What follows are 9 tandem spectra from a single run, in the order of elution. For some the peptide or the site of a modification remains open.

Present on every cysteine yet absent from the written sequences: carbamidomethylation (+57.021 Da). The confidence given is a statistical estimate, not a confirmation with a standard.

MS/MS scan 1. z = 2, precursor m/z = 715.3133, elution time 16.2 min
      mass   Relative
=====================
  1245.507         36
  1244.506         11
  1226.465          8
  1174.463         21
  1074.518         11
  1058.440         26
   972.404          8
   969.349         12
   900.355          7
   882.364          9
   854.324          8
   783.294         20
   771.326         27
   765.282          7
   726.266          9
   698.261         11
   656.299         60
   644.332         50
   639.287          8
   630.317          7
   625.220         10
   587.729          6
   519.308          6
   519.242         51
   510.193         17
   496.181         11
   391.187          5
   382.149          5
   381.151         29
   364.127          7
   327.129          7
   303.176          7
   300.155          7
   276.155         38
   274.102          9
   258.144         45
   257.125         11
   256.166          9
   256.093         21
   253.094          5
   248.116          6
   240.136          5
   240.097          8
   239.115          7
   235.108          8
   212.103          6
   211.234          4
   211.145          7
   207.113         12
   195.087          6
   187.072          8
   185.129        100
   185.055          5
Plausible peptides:
1. ALADSAEDHGADEK isolated at M+1 (0.99)
Peak identities: 185.129 is b2, 187.072 is int(AD), 195.087 is int(HG), 253.094 is int(DH), 256.093 is int(ADS-H2O), 256.166 is b3, 258.144 is y2-H2O, 274.102 is int(ADS), 276.155 is y2, 300.155 is int(LAD), 381.151 is int(DHGA), 391.187 is y3, 519.242 is y5, 656.299 is y6, 771.326 is y7, 882.364 is y8-H2O, 1058.440 is y10, 1244.506 is y12, 1245.507 is y12 iso1

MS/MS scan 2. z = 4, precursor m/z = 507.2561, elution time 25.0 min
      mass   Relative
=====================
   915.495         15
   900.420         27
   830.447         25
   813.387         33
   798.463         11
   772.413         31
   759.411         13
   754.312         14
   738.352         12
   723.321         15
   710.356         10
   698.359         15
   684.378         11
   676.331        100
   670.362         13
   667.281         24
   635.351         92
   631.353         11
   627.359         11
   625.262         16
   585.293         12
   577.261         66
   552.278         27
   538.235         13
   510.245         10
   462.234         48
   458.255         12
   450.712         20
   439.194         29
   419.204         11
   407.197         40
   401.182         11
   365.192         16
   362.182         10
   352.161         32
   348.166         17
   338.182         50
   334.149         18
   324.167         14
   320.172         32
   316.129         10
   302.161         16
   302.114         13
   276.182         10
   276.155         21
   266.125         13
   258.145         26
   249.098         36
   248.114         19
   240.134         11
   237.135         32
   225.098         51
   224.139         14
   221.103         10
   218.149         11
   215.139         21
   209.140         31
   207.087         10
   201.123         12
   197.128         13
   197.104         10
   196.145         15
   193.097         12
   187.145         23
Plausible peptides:
1. QHVASTDEELGGARDQLAK isolated at M+1 (0.60)
2. something else (0.40)
Peak identities: 201.123 is y2-NH3, 218.149 is y2, 248.114 is b2-H2O, 249.098 is b2-NH3, 266.125 is b2, 348.166 is b3-NH3, 365.192 is b3, 419.204 is b4-NH3, 458.255 is y9++, 915.495 is y9

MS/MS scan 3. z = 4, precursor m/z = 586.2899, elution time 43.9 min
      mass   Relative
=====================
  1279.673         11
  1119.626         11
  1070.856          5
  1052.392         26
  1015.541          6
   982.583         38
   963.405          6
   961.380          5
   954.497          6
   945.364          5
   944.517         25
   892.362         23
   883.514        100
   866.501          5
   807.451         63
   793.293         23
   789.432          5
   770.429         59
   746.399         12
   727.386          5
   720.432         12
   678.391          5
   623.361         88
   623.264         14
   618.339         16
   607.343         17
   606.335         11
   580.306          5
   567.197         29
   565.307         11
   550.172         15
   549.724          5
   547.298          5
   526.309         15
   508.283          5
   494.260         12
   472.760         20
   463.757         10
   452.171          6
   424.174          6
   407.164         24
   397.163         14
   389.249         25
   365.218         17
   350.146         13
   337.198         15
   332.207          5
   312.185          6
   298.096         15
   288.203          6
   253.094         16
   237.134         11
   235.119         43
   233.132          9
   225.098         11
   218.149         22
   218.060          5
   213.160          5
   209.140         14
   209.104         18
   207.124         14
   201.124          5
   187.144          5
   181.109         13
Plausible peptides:
1. AVCGPHDPEVCHVLFPHTLR isolated at M+1 (0.99)
Peak identities: 288.203 is y2, 312.185 is y5++, 350.146 is int(PHD), 389.249 is y3, 397.163 is int(VCH), 407.164 is int(GPHD), 452.171 is int(CGPH), 526.309 is y4, 606.335 is y5-NH3, 607.343 is y5-NH3 iso1, 623.264 is int(PEVCH), 623.361 is y5, 770.429 is y6, 883.514 is y7, 963.405 is b9, 982.583 is y8, 1279.673 is y10

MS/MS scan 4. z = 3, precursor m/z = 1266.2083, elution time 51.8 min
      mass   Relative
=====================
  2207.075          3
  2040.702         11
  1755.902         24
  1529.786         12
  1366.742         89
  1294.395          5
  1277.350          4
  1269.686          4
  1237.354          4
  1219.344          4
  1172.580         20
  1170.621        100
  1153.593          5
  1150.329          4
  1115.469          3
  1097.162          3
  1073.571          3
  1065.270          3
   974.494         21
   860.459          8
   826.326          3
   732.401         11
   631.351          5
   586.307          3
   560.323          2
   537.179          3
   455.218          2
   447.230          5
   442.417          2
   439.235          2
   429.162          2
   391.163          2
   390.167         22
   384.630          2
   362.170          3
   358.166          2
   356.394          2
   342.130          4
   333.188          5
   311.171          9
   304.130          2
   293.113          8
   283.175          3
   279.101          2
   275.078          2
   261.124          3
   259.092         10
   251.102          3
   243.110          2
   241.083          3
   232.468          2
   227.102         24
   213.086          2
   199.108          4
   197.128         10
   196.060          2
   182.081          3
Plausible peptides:
1. NGCNCCCHSSGPGGVSSFDPEYPVPVNQTALNASR isolated at M+1 (0.90)
Peak identities: 197.128 is int(PV), 199.108 is int(PE-CO), 213.086 is int(DP), 227.102 is int(PE), 243.110 is int(NQ), 261.124 is int(YP), 275.078 is int(CN), 293.113 is int(EY), 311.171 is int(PVN), 333.188 is y3, 342.130 is int(DPE), 390.167 is int(PEY), 447.230 is y4, 560.323 is y5, 631.351 is y6, 732.401 is y7, 860.459 is y8, 974.494 is y9, 1073.571 is y10, 1150.329 is b9, 1153.593 is y11-NH3, 1170.621 is y11, 1219.344 is b10-H2O, 1237.354 is b10, 1269.686 is y12, 1277.350 is b11-NH3, 1294.395 is b11, 1366.742 is y13, 1529.786 is y14, 1755.902 is y16, 2040.702 is b19

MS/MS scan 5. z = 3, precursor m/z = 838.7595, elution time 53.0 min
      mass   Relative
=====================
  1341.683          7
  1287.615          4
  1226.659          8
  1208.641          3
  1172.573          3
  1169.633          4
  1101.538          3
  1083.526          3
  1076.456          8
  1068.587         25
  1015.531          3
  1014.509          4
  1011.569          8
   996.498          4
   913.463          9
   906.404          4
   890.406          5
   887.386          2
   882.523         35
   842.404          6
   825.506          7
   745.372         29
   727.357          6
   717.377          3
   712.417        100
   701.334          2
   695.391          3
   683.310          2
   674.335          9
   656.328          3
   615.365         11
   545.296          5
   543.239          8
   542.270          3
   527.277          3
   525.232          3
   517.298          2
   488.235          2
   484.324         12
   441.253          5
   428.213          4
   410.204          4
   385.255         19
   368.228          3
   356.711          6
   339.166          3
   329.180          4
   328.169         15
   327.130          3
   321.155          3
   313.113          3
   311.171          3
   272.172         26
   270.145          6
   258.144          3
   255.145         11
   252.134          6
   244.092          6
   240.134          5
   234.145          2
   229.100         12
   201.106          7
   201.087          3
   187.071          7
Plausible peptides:
1. KESTVEAPATSADGTGEGLPMVLPR isolated at M+1 (0.99)
Peak identities: 187.071 is int(AD), 201.087 is int(EA), 201.106 is int(PM-CO), 229.100 is int(PM), 240.134 is b2-H2O, 244.092 is int(ADG), 252.134 is int(PAT-H2O), 255.145 is y2-NH3, 258.144 is b2, 270.145 is int(PAT), 272.172 is y2, 328.169 is int(PMV), 356.711 is y6++, 368.228 is y3-NH3, 385.255 is y3, 428.213 is b4-H2O, 441.253 is int(LPMV), 484.324 is y4, 517.298 is a5, 527.277 is b5-H2O, 542.270 is b11-H2O++, 543.239 is int(PATSAD), 545.296 is b5, 615.365 is y5, 656.328 is b6-H2O, 674.335 is b6, 695.391 is y6-NH3, 712.417 is y6, 717.377 is a7, 727.357 is b7-H2O, 745.372 is b7, 825.506 is y7, 882.523 is y8, 913.463 is b9, 996.498 is b10-H2O, 1011.569 is y9, 1014.509 is b10, 1068.587 is y10, 1083.526 is b11-H2O, 1101.538 is b11, 1169.633 is y11, 1172.573 is b12, 1208.641 is y12-H2O, 1226.659 is y12, 1287.615 is b13, 1341.683 is y13

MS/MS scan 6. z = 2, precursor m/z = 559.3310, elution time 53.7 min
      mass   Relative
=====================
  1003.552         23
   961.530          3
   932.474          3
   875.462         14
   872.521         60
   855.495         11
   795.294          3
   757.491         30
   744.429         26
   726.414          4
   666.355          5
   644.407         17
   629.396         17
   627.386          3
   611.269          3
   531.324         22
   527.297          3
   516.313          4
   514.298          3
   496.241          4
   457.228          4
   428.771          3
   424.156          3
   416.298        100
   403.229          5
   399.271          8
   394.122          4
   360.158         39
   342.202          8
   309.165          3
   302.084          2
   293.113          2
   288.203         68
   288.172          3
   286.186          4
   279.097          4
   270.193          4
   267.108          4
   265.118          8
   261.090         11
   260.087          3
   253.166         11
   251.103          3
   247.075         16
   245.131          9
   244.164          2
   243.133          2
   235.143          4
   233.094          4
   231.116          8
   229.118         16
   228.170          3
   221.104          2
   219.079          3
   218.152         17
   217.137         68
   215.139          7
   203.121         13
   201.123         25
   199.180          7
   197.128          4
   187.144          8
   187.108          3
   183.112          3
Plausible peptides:
1. IMDLLDLRK isolated at M+1 (0.99)
Peak identities: 201.123 is int(DL-CO), 217.137 is a2, 219.079 is int(MD-CO), 229.118 is int(DL), 245.131 is b2, 247.075 is int(MD), 270.193 is int(LR), 286.186 is y2-NH3, 342.202 is int(DLL), 360.158 is b3, 399.271 is y3-NH3, 416.298 is y3, 457.228 is int(DLLD), 514.298 is y4-NH3, 531.324 is y4, 627.386 is y5-NH3, 644.407 is y5, 757.491 is y6, 855.495 is y7-NH3, 872.521 is y7, 1003.552 is y8

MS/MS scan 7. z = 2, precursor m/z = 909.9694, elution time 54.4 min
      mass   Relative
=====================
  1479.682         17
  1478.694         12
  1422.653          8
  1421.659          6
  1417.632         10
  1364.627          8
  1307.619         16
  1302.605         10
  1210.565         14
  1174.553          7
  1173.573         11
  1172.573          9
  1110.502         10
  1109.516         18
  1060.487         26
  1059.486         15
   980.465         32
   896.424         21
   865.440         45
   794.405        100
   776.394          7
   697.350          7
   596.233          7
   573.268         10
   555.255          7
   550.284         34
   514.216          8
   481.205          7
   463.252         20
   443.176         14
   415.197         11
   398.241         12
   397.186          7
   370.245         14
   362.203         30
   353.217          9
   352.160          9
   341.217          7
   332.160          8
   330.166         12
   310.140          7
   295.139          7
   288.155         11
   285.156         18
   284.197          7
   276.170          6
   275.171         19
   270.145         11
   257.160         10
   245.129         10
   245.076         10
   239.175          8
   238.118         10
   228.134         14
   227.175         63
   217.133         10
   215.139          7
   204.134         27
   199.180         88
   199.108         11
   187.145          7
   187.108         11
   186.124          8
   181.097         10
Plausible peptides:
1. LLLGGGPTEDAPFSTSAGK isolated at M+1 (0.99)
Peak identities: 181.097 is int(PT-H2O), 186.124 is y2-H2O, 187.108 is y2-NH3, 199.108 is int(PT), 199.180 is a2, 204.134 is y2, 217.133 is int(PF-CO), 227.175 is b2, 228.134 is int(LGG), 245.076 is int(ED), 245.129 is int(PF), 257.160 is y3-H2O, 275.171 is y3, 284.197 is int(LLG), 285.156 is int(LGGG), 332.160 is int(PFS), 341.217 is int(LLGG), 362.203 is y4, 443.176 is int(PTED), 463.252 is y5, 514.216 is int(PTEDA), 550.284 is y6, 555.255 is y11++, 697.350 is y7, 776.394 is y8-H2O, 794.405 is y8, 865.440 is y9, 980.465 is y10, 1109.516 is y11, 1210.565 is y12, 1307.619 is y13, 1364.627 is y14, 1421.659 is y15, 1422.653 is y15 iso1, 1478.694 is y16

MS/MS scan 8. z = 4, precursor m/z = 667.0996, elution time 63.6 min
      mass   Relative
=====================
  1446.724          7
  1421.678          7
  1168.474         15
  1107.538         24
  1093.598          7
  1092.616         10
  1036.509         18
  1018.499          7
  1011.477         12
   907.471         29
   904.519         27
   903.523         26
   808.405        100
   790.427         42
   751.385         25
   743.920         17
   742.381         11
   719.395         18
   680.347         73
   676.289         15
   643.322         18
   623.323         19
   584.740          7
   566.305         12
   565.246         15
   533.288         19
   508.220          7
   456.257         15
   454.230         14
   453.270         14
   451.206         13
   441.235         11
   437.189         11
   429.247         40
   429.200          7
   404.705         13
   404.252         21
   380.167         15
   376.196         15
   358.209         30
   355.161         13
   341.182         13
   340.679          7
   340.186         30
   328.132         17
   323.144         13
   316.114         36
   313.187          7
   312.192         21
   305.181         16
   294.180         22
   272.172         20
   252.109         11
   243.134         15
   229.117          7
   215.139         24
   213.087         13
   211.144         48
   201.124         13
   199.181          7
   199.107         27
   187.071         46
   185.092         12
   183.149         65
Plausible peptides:
1. LPTPLELATVAHNEAAEVGAGGHAGGPK isolated at M+1 (0.90)
Peak identities: 183.149 is a2, 199.107 is int(PT), 201.124 is int(TV), 211.144 is b2, 215.139 is int(LE-CO), 229.117 is int(EV), 243.134 is int(LE), 252.109 is int(HN), 294.180 is b3-H2O, 312.192 is b3, 323.144 is int(AHN), 340.186 is int(PLE), 340.679 is y8++, 341.182 is y4-NH3, 358.209 is y4, 376.196 is y9++, 404.705 is y10++, 429.247 is y5, 441.235 is int(TPLE), 453.270 is int(PLEL), 566.305 is y6, 623.323 is y7, 680.347 is y8, 751.385 is y9, 808.405 is y10, 907.471 is y11, 1018.499 is y12-H2O, 1036.509 is y12, 1421.678 is y16

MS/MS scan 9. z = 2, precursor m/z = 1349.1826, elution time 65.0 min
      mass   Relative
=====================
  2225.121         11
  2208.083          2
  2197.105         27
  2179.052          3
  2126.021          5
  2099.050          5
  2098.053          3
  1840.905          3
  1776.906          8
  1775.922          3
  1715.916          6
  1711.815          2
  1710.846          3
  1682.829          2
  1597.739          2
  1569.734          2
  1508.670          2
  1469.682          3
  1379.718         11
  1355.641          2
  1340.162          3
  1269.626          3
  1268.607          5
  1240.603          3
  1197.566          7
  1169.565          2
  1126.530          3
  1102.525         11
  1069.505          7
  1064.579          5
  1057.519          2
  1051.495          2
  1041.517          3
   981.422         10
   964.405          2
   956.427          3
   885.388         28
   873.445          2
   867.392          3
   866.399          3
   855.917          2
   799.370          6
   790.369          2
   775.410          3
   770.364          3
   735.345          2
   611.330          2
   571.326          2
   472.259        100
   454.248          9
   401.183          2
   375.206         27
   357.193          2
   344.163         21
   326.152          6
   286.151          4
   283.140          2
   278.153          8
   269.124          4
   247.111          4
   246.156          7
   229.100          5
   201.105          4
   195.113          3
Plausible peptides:
1. ERPANAMDALGAASNQLLSGSAVPPMK isolated at M+1 (0.99)
Peak identities: 195.113 is int(PP), 201.105 is int(PM-CO), 229.100 is int(PM), 269.124 is b2-NH3, 278.153 is y2, 283.140 is int(PAN), 286.151 is b2, 326.152 is int(PPM), 357.193 is y3-H2O, 375.206 is y3, 454.248 is y4-H2O, 472.259 is y4, 571.326 is y5, 735.345 is b15++, 770.364 is b7, 790.369 is b16-H2O++, 799.370 is b16++, 855.917 is b17++, 873.445 is y9, 885.388 is b8, 956.427 is b9, 1041.517 is a10, 1051.495 is b10-H2O, 1069.505 is b10, 1126.530 is b11, 1169.565 is a12, 1197.566 is b12, 1240.603 is a13, 1268.607 is b13, 1340.162 is prec-NH3++, 1355.641 is b14, 1469.682 is b15, 1569.734 is a16, 1597.739 is b16, 2126.021 is b22, 2208.083 is b23-NH3

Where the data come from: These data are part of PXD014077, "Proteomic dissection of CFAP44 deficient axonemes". organism=Leishmania mexicana MHOM/GT/2001/U1103. Sample details: strain: MHOM/GT/2001/U1103 Cas9 T7; material: flagellar skeletons (axonemes) of promastigotes; genotype: parental (Cas9 T7); extract: detergent- and salt-insoluble flagellar skeleton fraction. Proteolytic enzyme: trypsin. Instrument: Q Exactive; fragmentation: HCD.